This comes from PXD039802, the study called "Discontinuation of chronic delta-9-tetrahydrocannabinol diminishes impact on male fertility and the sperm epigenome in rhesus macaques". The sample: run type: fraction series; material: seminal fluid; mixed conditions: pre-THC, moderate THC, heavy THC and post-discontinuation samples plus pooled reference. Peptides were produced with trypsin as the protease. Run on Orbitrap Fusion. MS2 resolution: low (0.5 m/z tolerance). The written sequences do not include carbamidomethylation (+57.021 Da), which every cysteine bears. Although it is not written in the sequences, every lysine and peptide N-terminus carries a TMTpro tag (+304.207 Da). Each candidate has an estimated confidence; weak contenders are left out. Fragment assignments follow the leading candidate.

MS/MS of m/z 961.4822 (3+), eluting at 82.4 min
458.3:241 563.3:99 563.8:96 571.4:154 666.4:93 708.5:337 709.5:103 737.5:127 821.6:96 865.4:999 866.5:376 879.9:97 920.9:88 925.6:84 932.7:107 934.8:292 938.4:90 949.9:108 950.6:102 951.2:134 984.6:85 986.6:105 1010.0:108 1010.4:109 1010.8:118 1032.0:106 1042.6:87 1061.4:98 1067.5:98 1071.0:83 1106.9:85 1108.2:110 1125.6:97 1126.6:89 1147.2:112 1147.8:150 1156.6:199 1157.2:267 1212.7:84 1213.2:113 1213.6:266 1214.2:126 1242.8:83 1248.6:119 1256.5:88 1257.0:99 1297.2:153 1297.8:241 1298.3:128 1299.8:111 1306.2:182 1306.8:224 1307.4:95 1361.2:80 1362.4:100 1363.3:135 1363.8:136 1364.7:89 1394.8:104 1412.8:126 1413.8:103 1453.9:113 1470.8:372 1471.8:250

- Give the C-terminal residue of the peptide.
  R, arginine.

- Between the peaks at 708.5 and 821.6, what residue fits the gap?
  The separation is 113.1, consistent with leucine or isoleucine (L/I) at residue mass 113.1.

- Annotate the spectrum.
  458.3 y4
571.4 y5
708.5 y6
821.6 y7
984.6 y8
1212.7 y10
1299.8 y11
1470.8 y13
666.4 b3
737.5 b4
865.4 b5
1125.6 b7
1412.8 b10
1156.6 b18++
1213.2 b19++
1306.2 b21++
1297.2 b21-H2O++
709.5 y6 M+1
866.5 b5 M+1
1471.8 y13 M+1

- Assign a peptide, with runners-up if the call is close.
    TMEAQPYSTVGNSNNYLHLSVPR (almost certain)

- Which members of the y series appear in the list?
  y4, y5, y6, y7, y8, y10, y11 and y13.

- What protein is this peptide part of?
  Complement C3 (C3, H9EXI6), residues 440 to 462 (other genes whose proteins hold it: 1).

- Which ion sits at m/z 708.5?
  It is y6 at m/z 708.5: the last 6 residues (HLSVPR), charge 1+.